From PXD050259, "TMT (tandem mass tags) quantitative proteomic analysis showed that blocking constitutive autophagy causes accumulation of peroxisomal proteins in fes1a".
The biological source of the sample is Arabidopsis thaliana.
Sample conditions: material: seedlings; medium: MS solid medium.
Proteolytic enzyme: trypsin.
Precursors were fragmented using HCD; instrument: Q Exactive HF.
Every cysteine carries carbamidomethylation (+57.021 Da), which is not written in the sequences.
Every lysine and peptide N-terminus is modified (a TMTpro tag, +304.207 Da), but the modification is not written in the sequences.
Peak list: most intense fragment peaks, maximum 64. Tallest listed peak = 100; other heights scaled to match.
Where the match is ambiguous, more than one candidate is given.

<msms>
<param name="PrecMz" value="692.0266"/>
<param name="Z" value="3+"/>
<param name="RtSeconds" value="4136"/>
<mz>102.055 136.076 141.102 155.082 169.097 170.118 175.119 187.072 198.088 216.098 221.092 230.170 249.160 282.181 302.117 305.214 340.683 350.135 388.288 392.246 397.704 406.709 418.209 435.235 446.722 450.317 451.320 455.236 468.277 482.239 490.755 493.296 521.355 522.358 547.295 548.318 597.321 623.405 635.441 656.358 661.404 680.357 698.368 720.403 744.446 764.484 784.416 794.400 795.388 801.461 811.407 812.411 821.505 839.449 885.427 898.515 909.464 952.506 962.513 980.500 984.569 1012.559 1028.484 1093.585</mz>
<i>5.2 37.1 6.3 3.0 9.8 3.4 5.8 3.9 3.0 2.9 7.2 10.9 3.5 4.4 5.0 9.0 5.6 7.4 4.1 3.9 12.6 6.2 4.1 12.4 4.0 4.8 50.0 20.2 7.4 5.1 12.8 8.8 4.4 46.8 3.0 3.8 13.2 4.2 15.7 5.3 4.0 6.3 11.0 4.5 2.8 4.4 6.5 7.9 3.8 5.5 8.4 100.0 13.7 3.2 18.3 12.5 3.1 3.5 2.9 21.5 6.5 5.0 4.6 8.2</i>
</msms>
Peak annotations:
175.119	y1+
435.235	y3+
548.318	y4+
661.404	y5+
962.513	y8+
392.246	b1+
493.296	b2+
656.358	b3+
885.427	b5+
418.209	y3-NH3+
744.446	y6-CH4SO+
801.461	y7-CH4SO+
898.515	y8-CH4SO+
1012.559	y9-CH4SO+
980.500	b6-H2O+
136.076	Y immonium
305.214	cleaved tag
Likeliest peptide: STYNDINPGM(ox)IIPYR, probability 0.99
Modifications: oxidation on M10
Elemental formula: C86[13C]7H145N21[15N]2O28S
Calculated mass: 2073.0526 Da
Mass error: +2.6 ppm
Matched intensity: 25%
Cleavages seen: 9 of 14
Precursor neutral mass: 2073.058 Da
Order not shown by the fragments: N4-D5, I6-N7, P8-M10, P13-Y14